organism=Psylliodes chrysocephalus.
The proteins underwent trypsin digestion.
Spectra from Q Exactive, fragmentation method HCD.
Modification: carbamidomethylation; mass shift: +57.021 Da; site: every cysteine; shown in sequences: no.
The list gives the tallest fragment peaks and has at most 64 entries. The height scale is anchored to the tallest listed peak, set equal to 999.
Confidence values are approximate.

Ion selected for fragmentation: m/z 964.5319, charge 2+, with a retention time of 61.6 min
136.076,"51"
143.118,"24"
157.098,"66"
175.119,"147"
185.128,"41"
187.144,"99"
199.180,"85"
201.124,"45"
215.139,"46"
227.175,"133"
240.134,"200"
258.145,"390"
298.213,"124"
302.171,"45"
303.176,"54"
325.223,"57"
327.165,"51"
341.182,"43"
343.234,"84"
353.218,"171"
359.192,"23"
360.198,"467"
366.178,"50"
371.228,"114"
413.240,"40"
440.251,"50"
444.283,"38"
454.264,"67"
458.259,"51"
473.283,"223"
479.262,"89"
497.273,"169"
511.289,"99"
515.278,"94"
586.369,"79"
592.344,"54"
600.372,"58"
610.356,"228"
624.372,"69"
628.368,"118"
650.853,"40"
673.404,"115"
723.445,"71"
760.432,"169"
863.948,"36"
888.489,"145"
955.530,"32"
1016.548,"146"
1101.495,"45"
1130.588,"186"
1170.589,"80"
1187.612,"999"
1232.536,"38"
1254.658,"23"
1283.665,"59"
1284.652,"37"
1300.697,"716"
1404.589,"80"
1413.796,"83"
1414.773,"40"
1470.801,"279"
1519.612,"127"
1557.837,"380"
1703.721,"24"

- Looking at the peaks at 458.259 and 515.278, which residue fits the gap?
  Peak-to-peak difference 57.019; matches glycine (G), residue mass 57.021.

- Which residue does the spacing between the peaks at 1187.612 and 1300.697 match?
  The two peaks differ by 113.085; this matches leucine or isoleucine (L/I), residue mass 113.084.

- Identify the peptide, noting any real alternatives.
  GVTISGILGNQQSSLLGQR
Est. probability: 0.99

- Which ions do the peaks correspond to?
  157.098 [b2+], 175.119 [y1+], 187.144 [internal-TI-CO], 201.124 [internal-VT], 215.139 [internal-TI], 240.134 [b3-H2O+], 258.145 [b3+], 302.171 [internal-TIS], 303.176 [y2+], 343.234 [a4+], 353.218 [b4-H2O+], 359.192 [internal-TISG], 360.198 [y3+], 371.228 [b4+], 440.251 [b5-H2O+], 458.259 [b5+], 473.283 [y4+], 497.273 [b6-H2O+], 515.278 [b6+], 586.369 [y5+], 600.372 [a7+], 610.356 [b7-H2O+], 628.368 [b7+], 650.853 [y12++], 673.404 [y6+], 723.445 [b8-H2O+], 760.432 [y7+], 888.489 [y8+], 955.530 [prec-H2O++], 1016.548 [y9+], 1130.588 [y10+], 1170.589 [y11-NH3+], 1187.612 [y11+], 1283.665 [y12-NH3+], 1300.697 [y12+], 1413.796 [y13+], 1470.801 [y14+], 1557.837 [y15+]
Likely interfering peptide: ILALDGDMSNSTFSEAMK (2+), giving 227.175 [b2+], 298.213 [b3+], 1101.495 [y10+], 1232.536 [y11+], 1519.612 [y14+], 1703.721 [y16+]